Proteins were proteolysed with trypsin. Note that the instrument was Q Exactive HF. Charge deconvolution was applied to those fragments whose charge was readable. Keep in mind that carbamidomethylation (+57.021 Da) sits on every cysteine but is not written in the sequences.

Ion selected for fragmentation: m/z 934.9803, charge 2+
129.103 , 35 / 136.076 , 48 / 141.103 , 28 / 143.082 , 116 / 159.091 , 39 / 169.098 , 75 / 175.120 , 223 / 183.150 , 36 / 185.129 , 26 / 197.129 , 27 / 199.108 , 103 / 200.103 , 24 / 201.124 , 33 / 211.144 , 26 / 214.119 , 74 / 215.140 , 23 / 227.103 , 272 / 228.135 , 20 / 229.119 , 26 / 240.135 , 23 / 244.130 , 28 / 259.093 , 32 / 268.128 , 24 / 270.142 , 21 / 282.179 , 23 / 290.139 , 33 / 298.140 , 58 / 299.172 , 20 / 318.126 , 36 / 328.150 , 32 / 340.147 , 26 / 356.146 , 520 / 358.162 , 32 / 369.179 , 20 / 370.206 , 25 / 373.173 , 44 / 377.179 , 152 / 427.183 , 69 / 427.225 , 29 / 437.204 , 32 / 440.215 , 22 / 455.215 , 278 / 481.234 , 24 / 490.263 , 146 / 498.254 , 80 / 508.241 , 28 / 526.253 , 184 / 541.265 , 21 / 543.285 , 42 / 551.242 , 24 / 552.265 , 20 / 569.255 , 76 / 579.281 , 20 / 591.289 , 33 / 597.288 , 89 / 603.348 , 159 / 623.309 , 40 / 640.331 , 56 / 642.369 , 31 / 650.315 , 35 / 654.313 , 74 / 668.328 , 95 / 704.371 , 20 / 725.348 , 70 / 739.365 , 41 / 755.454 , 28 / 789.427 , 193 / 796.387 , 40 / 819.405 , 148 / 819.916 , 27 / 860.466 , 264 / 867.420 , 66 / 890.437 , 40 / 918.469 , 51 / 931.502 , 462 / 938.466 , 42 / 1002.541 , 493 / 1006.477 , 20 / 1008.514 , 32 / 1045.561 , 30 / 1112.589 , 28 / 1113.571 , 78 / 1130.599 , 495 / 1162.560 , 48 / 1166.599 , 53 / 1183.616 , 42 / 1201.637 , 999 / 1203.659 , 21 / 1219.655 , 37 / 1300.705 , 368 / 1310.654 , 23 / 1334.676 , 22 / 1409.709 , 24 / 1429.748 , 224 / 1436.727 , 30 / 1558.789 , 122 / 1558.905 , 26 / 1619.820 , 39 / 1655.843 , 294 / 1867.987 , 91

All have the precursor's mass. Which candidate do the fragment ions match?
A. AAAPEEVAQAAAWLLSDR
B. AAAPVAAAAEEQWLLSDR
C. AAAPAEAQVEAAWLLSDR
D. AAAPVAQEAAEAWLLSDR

Choice A, AAAPEEVAQAAAWLLSDR. The matched b and y ions number 22 for A, 9 for B, 12 for C and 10 for D.

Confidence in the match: 0.99
Fragment assignments: int AP-CO (141.103) | b2 (143.082) | immonium W (159.091) | int AP (169.098) | y1 (175.120) | int PE-CO (199.108) | int AQ (200.103) | int LS (201.124) | b3 (214.119) | int PE (227.103) | int EV (229.119) | int AAP (240.135) | int EE (259.093) | int APE (298.140) | int VAQ (299.172) | int PEE (356.146) | int EEV (358.162) | int AAPE (369.179) | y3 (377.179) | int APEE (427.183) | b5 (440.215) | int PEEV (455.215) | y4 (490.263) | int PEEVA (526.253) | a6 (541.265) | b6-H2O (551.242) | b6 (569.255) | y5 (603.348) | a7 (640.331) | b7-H2O (650.315) | int PEEVAQ (654.313) | b7 (668.328) | b8 (739.365) | y6 (789.427) | y15-NH3^2 (819.916) | y7 (860.466) | b9 (867.420) | y8 (931.502) | b10 (938.466) | y9 (1002.541) | y10-H2O (1112.589) | y10-NH3 (1113.571) | y10 (1130.599) | y11-H2O (1183.616) | y11 (1201.637) | y12 (1300.705) | y13 (1429.748) | y14 (1558.789) | y15 (1655.843)